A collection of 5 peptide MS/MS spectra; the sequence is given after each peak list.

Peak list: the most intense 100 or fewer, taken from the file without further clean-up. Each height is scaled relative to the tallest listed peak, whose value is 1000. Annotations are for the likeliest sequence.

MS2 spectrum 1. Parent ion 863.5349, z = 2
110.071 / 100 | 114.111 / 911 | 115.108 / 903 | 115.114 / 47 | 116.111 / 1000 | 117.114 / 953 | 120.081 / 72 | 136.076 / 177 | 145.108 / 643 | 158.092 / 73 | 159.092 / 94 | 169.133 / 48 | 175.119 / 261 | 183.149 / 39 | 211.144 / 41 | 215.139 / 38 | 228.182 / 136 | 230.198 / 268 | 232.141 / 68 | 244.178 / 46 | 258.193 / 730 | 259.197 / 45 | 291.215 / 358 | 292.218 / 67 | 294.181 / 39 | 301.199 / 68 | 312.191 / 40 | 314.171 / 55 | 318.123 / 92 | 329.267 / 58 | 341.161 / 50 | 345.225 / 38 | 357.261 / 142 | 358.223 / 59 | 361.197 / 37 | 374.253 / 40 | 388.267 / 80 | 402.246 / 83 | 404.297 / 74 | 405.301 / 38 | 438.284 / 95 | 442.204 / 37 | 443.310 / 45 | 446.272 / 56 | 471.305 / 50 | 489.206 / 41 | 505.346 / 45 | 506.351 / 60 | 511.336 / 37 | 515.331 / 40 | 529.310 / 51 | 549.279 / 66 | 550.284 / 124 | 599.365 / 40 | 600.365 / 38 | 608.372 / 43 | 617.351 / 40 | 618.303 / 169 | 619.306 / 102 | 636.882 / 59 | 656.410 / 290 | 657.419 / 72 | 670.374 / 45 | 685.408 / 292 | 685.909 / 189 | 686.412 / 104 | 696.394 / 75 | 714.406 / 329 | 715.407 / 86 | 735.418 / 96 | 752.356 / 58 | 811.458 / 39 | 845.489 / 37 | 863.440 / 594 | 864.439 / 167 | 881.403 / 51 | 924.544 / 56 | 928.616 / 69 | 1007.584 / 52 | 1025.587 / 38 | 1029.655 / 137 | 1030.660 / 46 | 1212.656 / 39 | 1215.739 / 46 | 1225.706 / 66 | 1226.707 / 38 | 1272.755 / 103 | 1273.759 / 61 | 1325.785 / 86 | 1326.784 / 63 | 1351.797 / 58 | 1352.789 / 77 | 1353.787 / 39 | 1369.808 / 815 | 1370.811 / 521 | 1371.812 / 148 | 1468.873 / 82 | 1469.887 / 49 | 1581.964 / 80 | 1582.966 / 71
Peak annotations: y1 +R 175.119; y2 +G 232.141; y3 +I 345.225; y4 +T 446.272; y6 +PI 656.410; y8 +TK[+144.1021] 1029.655; y8²⁺ 515.331; y9 +W 1215.739; y9²⁺ 608.372; y10 +G 1272.755; y10²⁺ 636.882; y11 +P 1369.808; y11²⁺ 685.408; y12 +V 1468.873; b1 +[+144.1021]-L 258.193; b2 +V 357.261; b4 +PG 511.336; y1-NH3 158.092; y9-H2O²⁺ 599.365; y11-H2O 1351.797; y11-NH3 1352.789; a1 230.198; a2 329.267; int PI-CO 183.149; int PI 211.144; int IT 215.139; int PIT-H2O 294.181; int PIT 312.191; int PGW 341.161; int TK[+144.1021] 374.253; int TK[+144.1021]P 471.305; int GWTK[+144.1021] 617.351; int PGWTK[+144.1021] 714.406; int PGWTK[+144.1021]P 811.458; imm. W 159.092; intact tag 145.108; reporter ion 114.111; reporter ion 115.108; reporter ion 115.114; reporter ion 116.111; reporter ion 117.114; b1 M+1 259.197; y6 M+1 657.419; y11²⁺ M+1 685.909; y11²⁺ M+2 686.412; int PGWTK[+144.1021] M+1 715.407; y8 M+1 1030.660; y10 M+1 1273.759; y11-NH3 M+1 1353.787; y11 M+1 1370.811; y11 M+2 1371.812; y12 M+1 1469.887
Suggested sequence: [+144.1021]-LVPGWTK[+144.1021]PITIGR
Match probability: 99%
Source protein: Isocitrate dehydrogenase [NADP], mitochondrial (Idh2, P54071)

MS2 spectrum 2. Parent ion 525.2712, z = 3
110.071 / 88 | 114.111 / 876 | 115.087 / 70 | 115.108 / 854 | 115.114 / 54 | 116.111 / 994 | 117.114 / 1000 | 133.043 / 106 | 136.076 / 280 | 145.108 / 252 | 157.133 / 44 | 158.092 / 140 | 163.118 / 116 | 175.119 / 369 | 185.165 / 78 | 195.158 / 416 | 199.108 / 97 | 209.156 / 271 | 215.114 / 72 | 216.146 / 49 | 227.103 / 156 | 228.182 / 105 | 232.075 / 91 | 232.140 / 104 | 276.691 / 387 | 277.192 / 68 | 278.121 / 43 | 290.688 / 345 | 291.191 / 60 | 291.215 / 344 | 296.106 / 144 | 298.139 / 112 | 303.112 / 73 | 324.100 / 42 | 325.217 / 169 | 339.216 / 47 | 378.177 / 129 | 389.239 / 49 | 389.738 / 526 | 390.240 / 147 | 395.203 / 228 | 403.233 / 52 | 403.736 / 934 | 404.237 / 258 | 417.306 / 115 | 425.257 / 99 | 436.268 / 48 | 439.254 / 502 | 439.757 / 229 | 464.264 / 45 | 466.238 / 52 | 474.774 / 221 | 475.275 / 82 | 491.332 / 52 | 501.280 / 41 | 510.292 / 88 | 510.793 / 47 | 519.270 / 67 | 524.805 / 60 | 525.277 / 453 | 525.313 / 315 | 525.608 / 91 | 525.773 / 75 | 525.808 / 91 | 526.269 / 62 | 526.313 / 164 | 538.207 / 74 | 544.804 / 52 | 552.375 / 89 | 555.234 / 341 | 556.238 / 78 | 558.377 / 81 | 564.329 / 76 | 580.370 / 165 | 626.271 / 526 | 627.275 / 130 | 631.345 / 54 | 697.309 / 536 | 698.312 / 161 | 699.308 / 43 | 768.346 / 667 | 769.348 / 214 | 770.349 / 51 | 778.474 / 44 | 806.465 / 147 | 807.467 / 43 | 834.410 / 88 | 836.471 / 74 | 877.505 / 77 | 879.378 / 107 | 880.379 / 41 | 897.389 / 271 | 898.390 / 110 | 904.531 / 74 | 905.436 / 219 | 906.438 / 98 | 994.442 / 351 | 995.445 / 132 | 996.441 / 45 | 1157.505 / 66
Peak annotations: y1 +R 175.119; y2 +G 232.140; y3 +Y 395.203; y4 +C[+57.0215] 555.234; y4²⁺ 278.121; y5 +A 626.271; y6 +A 697.309; y7 +A 768.346; y8 +E 897.389; y9 +P 994.442; y10 +Y 1157.505; b1 +[+144.1021]-K[+144.1021] 417.306; b1²⁺ 209.156; b2 +Y 580.370; b2²⁺ 290.688; b3²⁺ +P 339.216; b4 +E 806.465; b4²⁺ 403.736; b5 +A 877.505; b5²⁺ 439.254; b6²⁺ +A 474.774; b7²⁺ +A 510.292; y1-NH3 158.092; y2-NH3 215.114; y3-NH3 378.177; y4-NH3 538.207; y8-H2O 879.378; a2 552.375; a4 778.474; p-H2O³⁺ 519.270; p³⁺ 525.277; int PE-CO 199.108; int PE 227.103; int AC[+57.0215] 232.075; int C[+57.0215]Y-CO 296.106; int PEA 298.139; int AAC[+57.0215] 303.112; int C[+57.0215]Y 324.100; imm. C(cam) 133.043; imm. Y 136.076; intact tag 145.108; reporter ion 114.111; reporter ion 115.108; reporter ion 115.114; reporter ion 116.111; reporter ion 117.114; b2²⁺ M+1 291.191; b4²⁺ M+1 404.237; b5²⁺ M+1 439.757; b6²⁺ M+1 475.275; b7²⁺ M+1 510.793; p³⁺ M+1 525.608; y4 M+1 556.238; y5 M+1 627.275; y6 M+1 698.312; y7 M+1 769.348; y7 M+2 770.349; b4 M+1 807.467; y8-H2O M+1 880.379; y8 M+1 898.390; y9 M+1 995.445; y9 M+2 996.441
Suggested sequence: [+144.1021]-K[+144.1021]YPEAAAC[+57.0215]YGR
Match probability: 99%
Source protein: E3 ubiquitin-protein ligase CHIP (Stub1, Q9WUD1)

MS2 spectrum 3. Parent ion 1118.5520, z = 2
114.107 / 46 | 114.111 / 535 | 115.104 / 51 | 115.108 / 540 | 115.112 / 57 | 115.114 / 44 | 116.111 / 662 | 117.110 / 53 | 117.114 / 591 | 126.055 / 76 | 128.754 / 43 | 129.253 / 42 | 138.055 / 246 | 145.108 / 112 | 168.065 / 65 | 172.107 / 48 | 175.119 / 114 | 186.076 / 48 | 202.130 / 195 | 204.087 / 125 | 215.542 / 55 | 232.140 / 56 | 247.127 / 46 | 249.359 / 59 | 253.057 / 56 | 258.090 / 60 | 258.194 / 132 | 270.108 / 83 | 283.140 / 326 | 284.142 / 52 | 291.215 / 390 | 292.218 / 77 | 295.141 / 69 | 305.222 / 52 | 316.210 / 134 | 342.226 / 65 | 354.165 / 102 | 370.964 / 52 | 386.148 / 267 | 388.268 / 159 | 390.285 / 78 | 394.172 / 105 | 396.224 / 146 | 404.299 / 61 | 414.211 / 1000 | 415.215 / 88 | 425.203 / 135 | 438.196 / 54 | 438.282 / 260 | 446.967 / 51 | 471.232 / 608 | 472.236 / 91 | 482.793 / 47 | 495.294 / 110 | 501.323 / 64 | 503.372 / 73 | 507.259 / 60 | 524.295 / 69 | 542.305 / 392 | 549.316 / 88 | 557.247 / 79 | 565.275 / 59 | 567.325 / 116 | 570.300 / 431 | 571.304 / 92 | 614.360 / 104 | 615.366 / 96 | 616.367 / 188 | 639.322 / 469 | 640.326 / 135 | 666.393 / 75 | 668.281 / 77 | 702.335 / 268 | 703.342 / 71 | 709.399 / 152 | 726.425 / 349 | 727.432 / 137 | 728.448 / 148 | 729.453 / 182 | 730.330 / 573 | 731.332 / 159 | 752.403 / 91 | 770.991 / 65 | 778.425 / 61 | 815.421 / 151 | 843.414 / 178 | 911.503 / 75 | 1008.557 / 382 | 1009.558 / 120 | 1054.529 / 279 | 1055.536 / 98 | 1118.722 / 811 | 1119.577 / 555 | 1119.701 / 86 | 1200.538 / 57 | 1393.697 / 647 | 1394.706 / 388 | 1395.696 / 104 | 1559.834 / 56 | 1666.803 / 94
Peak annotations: y1 +R 175.119; y2 +G 232.140; y7 726.425; y9 +GQ 911.503; y10 +P 1008.557; y13 +PC[+57.0215]Q 1393.697; y15 +C[+57.0215]I 1666.803; b1 +[+144.1021]-G 202.130; b3 +PD 414.211; b4 +G 471.232; b5 +V 570.300; b6 +C[+57.0215] 730.330; b7 +I 843.414; y7-NH3 709.399; a5 542.305; a6 702.335; a7 815.421; int PDG 270.108; int QPG 283.140; int PC[+57.0215]Q 386.148; int PGQL 396.224; int PGQLV 495.294; int PGQPGQ 565.275; int PC[+57.0215]QPGQ 668.281; intact tag 145.108; reporter ion 114.107; reporter ion 114.111; reporter ion 115.104; reporter ion 115.108; reporter ion 115.112; reporter ion 115.114; reporter ion 116.111; reporter ion 117.110; reporter ion 117.114; int QPG M+1 284.142; b3 M+1 415.215; b4 M+1 472.236; b5 M+1 571.304; a6 M+1 703.342; y7 M+1 727.432; b6 M+1 731.332; y10 M+1 1009.558; y13 M+1 1394.706
Suggested sequence: [+144.1021]-GPDGVC[+57.0215]IPC[+57.0215]QPGQPGQLVGR
Match probability: 99%
Source protein: Long-chain fatty acid transport protein 4 (Slc27a4, Q91VE0)

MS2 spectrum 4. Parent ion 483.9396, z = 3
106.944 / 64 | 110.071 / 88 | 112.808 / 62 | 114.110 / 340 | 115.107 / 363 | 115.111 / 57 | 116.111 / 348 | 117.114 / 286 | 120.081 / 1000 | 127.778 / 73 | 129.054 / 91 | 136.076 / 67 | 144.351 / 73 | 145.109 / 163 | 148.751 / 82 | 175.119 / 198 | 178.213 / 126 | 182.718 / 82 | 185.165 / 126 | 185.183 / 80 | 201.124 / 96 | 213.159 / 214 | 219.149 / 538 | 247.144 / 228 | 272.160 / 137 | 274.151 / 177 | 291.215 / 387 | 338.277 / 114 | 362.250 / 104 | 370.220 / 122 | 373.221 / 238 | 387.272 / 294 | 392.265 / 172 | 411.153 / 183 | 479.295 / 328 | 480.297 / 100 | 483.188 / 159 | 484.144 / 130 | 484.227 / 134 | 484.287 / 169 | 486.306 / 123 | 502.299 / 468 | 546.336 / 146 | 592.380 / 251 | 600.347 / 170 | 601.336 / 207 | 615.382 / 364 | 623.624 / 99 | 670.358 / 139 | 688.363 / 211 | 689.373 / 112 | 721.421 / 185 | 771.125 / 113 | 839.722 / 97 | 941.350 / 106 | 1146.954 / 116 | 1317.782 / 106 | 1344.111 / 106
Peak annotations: y1 +R 175.119; y3 +LV 387.272; y4 +D 502.299; y5 +L 615.382; b1 +[+144.1021]-E 274.151; b2 +V 373.221; b3 +L 486.306; b4 +D 601.336; b5 +S 688.363; y4-H2O 484.287; b5-H2O 670.358; imm. F 120.081; intact tag 145.109; reporter ion 114.110; reporter ion 115.107; reporter ion 115.111; reporter ion 116.111; reporter ion 117.114
Suggested sequence: [+144.1021]-EVLDSFLDLVR
Match probability: 99%
Source protein: Amino acid transporter (Slc1a5, Q5U647)

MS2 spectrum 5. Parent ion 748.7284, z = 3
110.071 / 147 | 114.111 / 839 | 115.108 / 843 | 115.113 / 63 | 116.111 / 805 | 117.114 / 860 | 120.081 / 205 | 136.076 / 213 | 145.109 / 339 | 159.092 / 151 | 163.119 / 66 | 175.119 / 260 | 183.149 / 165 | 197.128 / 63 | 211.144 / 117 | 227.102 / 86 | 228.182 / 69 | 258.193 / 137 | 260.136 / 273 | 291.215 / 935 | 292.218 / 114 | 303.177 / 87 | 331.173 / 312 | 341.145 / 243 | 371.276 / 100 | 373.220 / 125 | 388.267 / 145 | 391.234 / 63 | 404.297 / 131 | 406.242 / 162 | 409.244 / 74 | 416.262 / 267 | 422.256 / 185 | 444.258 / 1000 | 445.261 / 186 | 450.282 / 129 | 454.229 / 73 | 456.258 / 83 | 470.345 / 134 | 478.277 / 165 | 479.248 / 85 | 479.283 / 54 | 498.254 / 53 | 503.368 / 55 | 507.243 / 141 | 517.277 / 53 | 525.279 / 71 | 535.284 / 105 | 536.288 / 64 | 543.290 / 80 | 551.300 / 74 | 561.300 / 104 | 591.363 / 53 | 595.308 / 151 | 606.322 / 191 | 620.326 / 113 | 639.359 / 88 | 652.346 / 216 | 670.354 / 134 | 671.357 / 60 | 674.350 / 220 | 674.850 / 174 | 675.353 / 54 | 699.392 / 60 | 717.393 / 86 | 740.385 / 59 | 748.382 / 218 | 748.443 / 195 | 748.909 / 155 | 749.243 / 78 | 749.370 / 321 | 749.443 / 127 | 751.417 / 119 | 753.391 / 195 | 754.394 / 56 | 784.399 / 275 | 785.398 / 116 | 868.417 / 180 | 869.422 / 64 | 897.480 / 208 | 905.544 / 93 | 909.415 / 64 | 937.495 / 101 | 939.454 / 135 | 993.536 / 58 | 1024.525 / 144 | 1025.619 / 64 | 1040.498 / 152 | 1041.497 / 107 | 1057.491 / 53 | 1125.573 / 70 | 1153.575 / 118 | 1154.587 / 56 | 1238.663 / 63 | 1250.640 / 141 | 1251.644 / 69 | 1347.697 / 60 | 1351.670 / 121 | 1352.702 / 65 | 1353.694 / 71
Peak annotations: y1 +K[+144.1021] 291.215; y2 +D 406.242; y3 +E 535.284; y4 +A 606.322; y5 +F 753.391; y6 +D 868.417; y7 +A 939.454; y8 +T 1040.498; y10 +PL 1250.640; y11 +P 1347.697; y11²⁺ 674.350; b1 +[+144.1021]-D 260.136; b2 +A 331.173; b3 +I 444.258; b5 +PE 670.354; b6 +N 784.399; b7 +L 897.480; y3-H2O 517.277; b5-H2O 652.346; a2 303.177; a3 416.262; int IP-CO 183.149; int IP 211.144; int PE 227.102; int PEN 341.145; int PPLT 409.244; int IPEN 454.229; int PLTAD 498.254; int PPLTAD 595.308; imm. F 120.081; intact tag 145.109; reporter ion 114.111; reporter ion 115.108; reporter ion 115.113; reporter ion 116.111; reporter ion 117.114; y1 M+1 292.218; b3 M+1 445.261; y3 M+1 536.288; b5 M+1 671.357; y11²⁺ M+1 674.850; y11²⁺ M+2 675.353; y5 M+1 754.394; b6 M+1 785.398; y6 M+1 869.422; y8 M+1 1041.497; y10 M+1 1251.644
Suggested sequence: [+144.1021]-DAIPENLPPLTADFAEDK[+144.1021]
Match probability: 99%
Source protein: Albumin (ALB, P02769)

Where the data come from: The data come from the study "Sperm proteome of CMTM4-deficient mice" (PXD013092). Taxon: Mus musculus. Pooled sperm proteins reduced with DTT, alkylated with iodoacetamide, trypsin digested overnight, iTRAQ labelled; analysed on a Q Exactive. Peptides were produced with trypsin as the protease. The spectra were recorded on Q Exactive.